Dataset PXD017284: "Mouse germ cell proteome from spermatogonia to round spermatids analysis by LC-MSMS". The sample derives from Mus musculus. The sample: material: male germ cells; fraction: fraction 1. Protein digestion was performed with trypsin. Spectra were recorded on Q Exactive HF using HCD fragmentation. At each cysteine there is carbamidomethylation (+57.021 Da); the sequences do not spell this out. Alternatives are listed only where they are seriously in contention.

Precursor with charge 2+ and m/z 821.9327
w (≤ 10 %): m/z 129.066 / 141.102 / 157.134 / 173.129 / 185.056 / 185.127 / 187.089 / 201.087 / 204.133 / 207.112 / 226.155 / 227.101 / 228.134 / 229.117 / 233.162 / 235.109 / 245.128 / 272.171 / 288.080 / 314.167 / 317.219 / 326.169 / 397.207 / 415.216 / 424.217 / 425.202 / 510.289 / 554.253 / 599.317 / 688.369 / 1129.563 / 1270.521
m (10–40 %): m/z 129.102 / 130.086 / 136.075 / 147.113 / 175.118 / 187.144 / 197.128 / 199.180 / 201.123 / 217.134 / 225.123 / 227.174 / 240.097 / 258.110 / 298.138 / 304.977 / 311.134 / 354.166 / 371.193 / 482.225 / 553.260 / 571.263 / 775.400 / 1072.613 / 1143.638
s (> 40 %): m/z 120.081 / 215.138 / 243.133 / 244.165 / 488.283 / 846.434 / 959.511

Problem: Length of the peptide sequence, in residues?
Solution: Residues: 15.

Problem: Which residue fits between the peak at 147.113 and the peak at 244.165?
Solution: For a gap of 97.052, the match is proline (P), with residue mass 97.053.

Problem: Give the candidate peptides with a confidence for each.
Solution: {"ELEQALLASAEPFPK": 0.99}

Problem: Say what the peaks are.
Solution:
120.08,immonium F
129.10,y_1-H2O
130.09,y_1-NH3
147.11,y_1
157.13,int(AL-CO)
185.13,int(AL)
199.18,int(LL-CO)
201.09,int(AE)
215.14,a_2
217.13,int(PF-CO)
225.12,b_2-H2O
226.16,y_2-H2O
227.10,int(EP)
227.17,int(LL)
240.10,int(EQ-H2O)
243.13,b_2
244.17,y_2
245.13,int(PF)
258.11,int(EQ)
298.14,int(AEP)
354.17,b_3-H2O
371.19,int(LEQ)
415.22,y_8-NH3^2
482.23,b_4-H2O
488.28,y_4
553.26,b_5-H2O
554.25,b_5-NH3
571.26,b_5
599.32,y_5-H2O
688.37,y_6
775.40,y_7
846.43,y_8
959.51,y_9
1072.61,y_10
1143.64,y_11

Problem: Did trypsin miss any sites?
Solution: No missed sites.

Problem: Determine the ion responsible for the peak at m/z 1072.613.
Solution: At m/z 1072.613: y_10, corresponding to the last 10 residues (LLASAEPFPK), charge 1+.

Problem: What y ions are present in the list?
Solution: y1, y2, y4, y6, y7, y8, y9, y10 and y11.

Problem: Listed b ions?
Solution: b2 and b5.